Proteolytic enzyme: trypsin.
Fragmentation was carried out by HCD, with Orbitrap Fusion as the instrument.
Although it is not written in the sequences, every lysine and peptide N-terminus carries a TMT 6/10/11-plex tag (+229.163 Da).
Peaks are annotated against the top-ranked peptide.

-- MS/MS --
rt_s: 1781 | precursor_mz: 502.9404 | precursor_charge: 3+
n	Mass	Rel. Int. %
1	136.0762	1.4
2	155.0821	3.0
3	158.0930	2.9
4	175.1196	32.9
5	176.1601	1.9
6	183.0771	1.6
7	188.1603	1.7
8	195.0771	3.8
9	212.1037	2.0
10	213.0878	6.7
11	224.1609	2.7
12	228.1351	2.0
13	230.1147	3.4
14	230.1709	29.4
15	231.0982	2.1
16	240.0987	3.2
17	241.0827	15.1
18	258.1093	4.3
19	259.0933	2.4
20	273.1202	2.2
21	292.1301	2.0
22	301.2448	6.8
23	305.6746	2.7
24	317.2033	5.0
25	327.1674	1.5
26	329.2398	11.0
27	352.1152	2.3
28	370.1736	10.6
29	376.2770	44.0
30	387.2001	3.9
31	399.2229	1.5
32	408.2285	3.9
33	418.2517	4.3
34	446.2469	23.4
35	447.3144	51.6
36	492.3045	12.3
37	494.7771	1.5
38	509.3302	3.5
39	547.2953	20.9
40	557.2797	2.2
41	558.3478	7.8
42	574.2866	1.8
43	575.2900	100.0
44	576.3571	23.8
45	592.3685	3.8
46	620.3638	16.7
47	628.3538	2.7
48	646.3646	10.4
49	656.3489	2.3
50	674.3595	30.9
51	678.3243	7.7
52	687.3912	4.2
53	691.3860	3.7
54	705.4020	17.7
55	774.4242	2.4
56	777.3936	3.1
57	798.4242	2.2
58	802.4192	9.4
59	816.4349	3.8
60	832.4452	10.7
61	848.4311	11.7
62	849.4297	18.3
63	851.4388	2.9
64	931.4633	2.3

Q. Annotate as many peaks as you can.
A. 575.2900 (b3), 447.3144 (y2), 376.2770 (y1), 674.3595 (b4), 230.1709 (cleaved tag), 576.3571 (y3), 446.2469 (b2), 547.2953 (a3), 705.4020 (y4), 241.0827 (internal EE-H2O), 646.3646 (a4), 802.4192 (b5), 558.3478 (y3-H2O), 317.2033 (b1), 258.1093 (internal QE), 418.2517 (a2), 687.3912 (y4-H2O), 408.2285 (y5-H2O^2), 816.4349 (y5-NH3), 230.1147 (internal QE-CO), 240.0987 (internal QE-H2O), 224.1609 (y2^2), 259.0933 (internal EE), 774.4242 (a5), 931.4633 (b6), 656.3489 (b4-H2O), 557.2797 (b3-H2O), 231.0982 (internal EE-CO), 228.1351 (internal VQ)

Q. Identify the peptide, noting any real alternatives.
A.
1. SEEVQEEAK (confidence 0.99)

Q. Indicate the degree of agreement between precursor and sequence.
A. Calculated m/z 502.9399 implies an error of +1.0 ppm.